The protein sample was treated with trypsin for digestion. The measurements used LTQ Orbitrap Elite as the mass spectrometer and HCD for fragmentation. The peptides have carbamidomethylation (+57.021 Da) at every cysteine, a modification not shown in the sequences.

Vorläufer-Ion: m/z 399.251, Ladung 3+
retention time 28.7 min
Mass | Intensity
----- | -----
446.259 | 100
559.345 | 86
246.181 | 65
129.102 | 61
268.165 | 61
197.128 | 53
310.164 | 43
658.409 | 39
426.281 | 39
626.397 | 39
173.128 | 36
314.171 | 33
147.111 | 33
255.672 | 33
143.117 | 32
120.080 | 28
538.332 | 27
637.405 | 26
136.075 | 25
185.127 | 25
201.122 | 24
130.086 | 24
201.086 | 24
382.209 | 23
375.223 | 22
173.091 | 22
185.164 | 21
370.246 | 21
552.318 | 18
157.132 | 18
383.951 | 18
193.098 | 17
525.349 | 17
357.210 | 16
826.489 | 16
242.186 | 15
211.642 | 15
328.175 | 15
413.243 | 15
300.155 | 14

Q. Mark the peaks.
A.
147.111 → y1
246.181 → y2
375.223 → y3
446.259 → y4
559.345 → y5
658.409 → y6
826.489 → y8
242.186 → b2
370.246 → b3
538.332 → b5
637.405 → b6
129.102 → y1-H2O
130.086 → y1-NH3
357.210 → y3-H2O
268.165 → PAV internal
300.155 → AEV internal
314.171 → IAE internal

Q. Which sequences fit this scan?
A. LKQPAVIAEVK
Est. probability: 99%
Competing matches: n/a

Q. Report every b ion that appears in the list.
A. b2, b3, b5 and b6.